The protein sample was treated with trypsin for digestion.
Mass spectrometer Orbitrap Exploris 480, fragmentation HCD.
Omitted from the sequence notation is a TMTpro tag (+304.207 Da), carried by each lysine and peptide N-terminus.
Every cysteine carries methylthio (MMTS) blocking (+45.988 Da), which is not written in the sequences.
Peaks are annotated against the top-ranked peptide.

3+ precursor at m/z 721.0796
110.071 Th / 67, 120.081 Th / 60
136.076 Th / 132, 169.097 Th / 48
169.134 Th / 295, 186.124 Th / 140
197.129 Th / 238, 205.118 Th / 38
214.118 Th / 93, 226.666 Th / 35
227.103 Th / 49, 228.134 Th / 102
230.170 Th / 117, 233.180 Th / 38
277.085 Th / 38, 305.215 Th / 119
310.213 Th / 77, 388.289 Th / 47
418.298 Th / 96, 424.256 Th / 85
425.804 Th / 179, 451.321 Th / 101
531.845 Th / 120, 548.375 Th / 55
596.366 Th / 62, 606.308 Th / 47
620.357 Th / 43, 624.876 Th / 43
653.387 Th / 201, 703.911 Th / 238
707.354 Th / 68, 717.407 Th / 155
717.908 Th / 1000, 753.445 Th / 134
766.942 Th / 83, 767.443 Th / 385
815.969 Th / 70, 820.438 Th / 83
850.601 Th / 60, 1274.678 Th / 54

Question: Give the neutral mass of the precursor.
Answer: Mass (neutral) 2160.217 Da, computed as (m/z − 1.00728) × 3.

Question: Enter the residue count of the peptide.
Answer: The peptide has 15 residues.

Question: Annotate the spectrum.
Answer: 205.118 -> y2 +VS | 418.298 -> b1 +L | 850.601 -> b2 +K | 425.804 -> b2^2+ | 531.845 -> b4^2+ +PD | 596.366 -> b5^2+ +E | 624.876 -> b6^2+ +G | 653.387 -> b7^2+ +G | 717.908 -> b8^2+ +E | 767.443 -> b9^2+ +V | 815.969 -> b10^2+ +P | 169.134 -> int VP-28 | 186.124 -> int NV-28 | 197.129 -> int VP | 214.118 -> int NV | 228.134 -> int LN | 310.213 -> int PVL | 424.256 -> int PVLN | 305.215 -> whole tag

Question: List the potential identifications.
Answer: LKPDEGGEVPVLNVS
ID confidence: 0.99

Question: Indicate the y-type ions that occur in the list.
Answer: y2.

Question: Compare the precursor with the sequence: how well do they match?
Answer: Calculated m/z 721.0835 implies an error of -5.4 ppm.